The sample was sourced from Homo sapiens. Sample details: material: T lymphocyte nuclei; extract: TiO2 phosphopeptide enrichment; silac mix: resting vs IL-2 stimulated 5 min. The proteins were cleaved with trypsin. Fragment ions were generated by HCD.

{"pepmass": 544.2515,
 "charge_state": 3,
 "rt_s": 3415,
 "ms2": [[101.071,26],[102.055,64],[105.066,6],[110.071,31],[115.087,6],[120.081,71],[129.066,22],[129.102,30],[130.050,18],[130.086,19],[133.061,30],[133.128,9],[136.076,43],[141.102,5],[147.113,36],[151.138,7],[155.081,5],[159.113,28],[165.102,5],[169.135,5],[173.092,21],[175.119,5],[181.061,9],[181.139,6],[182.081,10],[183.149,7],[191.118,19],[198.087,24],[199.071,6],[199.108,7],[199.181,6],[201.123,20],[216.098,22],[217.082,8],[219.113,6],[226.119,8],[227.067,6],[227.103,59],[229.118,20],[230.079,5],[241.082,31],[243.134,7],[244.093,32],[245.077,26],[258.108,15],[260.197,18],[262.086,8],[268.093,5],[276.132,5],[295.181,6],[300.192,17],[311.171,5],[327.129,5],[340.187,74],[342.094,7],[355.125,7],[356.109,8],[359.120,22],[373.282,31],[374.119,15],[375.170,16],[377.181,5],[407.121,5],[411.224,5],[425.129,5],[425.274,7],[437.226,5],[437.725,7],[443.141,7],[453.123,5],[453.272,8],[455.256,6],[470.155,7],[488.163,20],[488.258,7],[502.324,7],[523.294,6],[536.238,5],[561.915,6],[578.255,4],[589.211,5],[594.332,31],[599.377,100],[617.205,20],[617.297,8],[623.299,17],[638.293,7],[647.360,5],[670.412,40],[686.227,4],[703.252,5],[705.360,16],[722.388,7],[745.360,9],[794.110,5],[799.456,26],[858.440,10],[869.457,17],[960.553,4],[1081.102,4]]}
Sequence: N(+0.98)QDEESQEAPELLK (0.70); alternatively NQ(+0.98)DEESQEAPELLK (0.30)
The fragments leave the site open.
From protein: ATP-binding cassette sub-family F member 1 (ABCF1, Q8NE71)
Residues: 590-603
Taxon: Homo sapiens
Fragment ions for the leading candidate:
mz,ion
101.071,Imm-Q
102.055,Imm-E
129.102,y1-H2O
130.086,y1-NH3
147.113,y1
216.098,a2
227.067,b2-NH3
244.093,b2
260.197,y2
300.192,y5++
340.187,PEL internal
342.094,b3-NH3
356.109,DEE-H2O internal
359.120,b3
373.282,y3
374.119,DEE internal
411.224,APEL internal
453.272,PELL internal
455.256,y8-H2O++
470.155,b4-H2O
488.163,b4
502.324,y4
589.211,a5
599.377,y5
617.205,b5
670.412,y6
686.227,b6-H2O
799.456,y7